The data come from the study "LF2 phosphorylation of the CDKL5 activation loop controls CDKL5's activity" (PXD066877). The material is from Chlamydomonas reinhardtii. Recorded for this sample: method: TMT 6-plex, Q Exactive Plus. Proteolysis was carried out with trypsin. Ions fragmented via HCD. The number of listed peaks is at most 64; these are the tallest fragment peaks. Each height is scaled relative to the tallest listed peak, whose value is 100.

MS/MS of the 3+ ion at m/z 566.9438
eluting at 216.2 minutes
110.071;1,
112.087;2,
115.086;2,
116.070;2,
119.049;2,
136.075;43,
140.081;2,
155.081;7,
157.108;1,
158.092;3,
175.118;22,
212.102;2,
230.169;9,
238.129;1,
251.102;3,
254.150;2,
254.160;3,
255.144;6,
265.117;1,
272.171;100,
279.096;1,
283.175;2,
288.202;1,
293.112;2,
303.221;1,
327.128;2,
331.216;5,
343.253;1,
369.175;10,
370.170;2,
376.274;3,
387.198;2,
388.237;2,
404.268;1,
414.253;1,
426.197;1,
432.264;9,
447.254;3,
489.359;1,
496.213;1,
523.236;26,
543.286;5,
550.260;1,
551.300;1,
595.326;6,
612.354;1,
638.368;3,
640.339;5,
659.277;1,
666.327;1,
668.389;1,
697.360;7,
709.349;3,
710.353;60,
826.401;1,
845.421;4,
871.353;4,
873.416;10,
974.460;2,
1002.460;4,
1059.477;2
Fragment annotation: 175.118 (y1 +R), 272.171 (y2 +P), 387.198 (y3 +D), 543.286 (y5 +GV), 640.339 (y6 +P), 697.360 (y7 +G), 826.401 (y8 +E), 331.216 (b1 +(tmt)-T), 432.264 (b2 +T), 595.326 (b3 +Y), 710.353 (b4 +D), 873.416 (b5 +Y), 1002.460 (b6 +E), 1059.477 (b7 +G), 157.108 (y1-H2O), 158.092 (y1-NH3), 254.160 (y2-H2O), 255.144 (y2-NH3), 370.170 (y3-NH3), 414.253 (b2-H2O), 303.221 (a1), 404.268 (a2), 845.421 (a5), 974.460 (a6), 155.081 (internal GP), 212.102 (internal GPG), 251.102 (internal YD-CO), 254.150 (internal PGV), 265.117 (internal TY), 279.096 (internal YD), 293.112 (internal YE), 369.175 (internal PGVD), 112.087 (imm(R-NH3)), 136.075 (imm(Y)), 230.169 (intact tag)
Peptide call: (tmt)-TTYDYEGPGVDPR
Probability: 99%
Calculated mass: 1697.8100 Da | Intensity explained: 83% | Backbone bonds with an ion: 11 of 12 | Neutral mass: 1697.810 Da | Residues the ladder does not order: G9-V10